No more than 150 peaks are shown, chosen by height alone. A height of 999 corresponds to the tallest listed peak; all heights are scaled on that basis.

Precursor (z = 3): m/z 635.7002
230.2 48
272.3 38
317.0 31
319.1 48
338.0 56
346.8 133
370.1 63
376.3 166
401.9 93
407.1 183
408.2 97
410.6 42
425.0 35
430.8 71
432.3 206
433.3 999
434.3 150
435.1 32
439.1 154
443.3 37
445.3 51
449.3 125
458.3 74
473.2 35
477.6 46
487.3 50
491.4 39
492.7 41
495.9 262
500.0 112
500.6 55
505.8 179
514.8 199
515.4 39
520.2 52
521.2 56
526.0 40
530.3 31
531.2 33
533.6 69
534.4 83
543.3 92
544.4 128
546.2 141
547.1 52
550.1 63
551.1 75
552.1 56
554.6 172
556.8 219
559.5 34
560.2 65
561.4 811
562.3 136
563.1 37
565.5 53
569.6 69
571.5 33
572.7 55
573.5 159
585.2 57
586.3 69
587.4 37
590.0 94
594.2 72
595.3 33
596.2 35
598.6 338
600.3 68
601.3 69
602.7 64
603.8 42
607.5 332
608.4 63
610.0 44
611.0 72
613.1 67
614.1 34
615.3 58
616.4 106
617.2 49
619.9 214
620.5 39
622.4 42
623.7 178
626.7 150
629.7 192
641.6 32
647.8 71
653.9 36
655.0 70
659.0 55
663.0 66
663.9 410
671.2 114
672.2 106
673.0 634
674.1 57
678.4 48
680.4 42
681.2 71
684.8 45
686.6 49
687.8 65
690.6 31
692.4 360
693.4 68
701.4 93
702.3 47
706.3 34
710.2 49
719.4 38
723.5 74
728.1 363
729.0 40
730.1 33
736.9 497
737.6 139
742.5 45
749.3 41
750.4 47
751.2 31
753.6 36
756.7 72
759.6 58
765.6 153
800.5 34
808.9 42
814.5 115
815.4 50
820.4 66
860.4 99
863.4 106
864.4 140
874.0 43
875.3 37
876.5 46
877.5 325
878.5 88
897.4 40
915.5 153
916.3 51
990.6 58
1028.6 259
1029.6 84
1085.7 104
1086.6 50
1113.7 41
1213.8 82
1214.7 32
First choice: LDK(tmt)DLTIGQMQGK(tmt)
Conf.: 99%
Modified residues: a TMT 6/10/11-plex tag on K3 and a TMT 6/10/11-plex tag on K13 | Error: -1.0 ppm | Intensity explained: 53% | Bond coverage: 10 of 12 | From protein: Protein phosphatase methylesterase 1 (PPME1, Q9Y570) | Residues: 326-338 | Species: Homo sapiens | Measured neutral mass: 1904.079 Da | Stretches of unproven order: L1-K3
Assignments: {"346.8": "y4^2+", "376.3": "y1", "433.3": "y2", "434.3": "y2 iso1", "439.1": "y6^2+", "449.3": "b6-H2O^2+", "495.9": "y7^2+", "505.8": "b7-H2O^2+", "514.8": "b7^2+", "534.4": "b8-H2O^2+", "543.3": "b8^2+ or y3-H2O", "546.2": "y8^2+", "561.4": "y3", "562.3": "y3 iso1", "586.3": "b3", "607.5": "b9^2+", "629.7": "prec-H2O^3+", "663.9": "b10-H2O^2+", "673.0": "b10^2+", "692.4": "y4", "693.4": "y4 iso1", "701.4": "b4", "702.3": "b4 iso1", "728.1": "b11-H2O^2+", "736.9": "b11^2+", "765.6": "b12^2+", "814.5": "b5", "815.4": "b5 iso1", "820.4": "y5", "860.4": "y6-NH3", "877.5": "y6", "878.5": "y6 iso1", "915.5": "b6", "916.3": "b6 iso1", "990.6": "y7", "1028.6": "b7", "1029.6": "b7 iso1", "1085.7": "b8", "1086.6": "b8 iso1", "1213.8": "b9", "1214.7": "b9 iso1"}

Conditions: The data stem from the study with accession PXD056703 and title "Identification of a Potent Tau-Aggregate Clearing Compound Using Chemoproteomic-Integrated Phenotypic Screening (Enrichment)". Source organism: Homo sapiens. Recorded for this sample: strain: SH-SY5Y; material: cell lysate; extract: streptavidin enrichment of probe-labelled proteins. Digest: trypsin. These are CID spectra acquired on Orbitrap Fusion Lumos. Fragment tolerance: 0.5 m/z.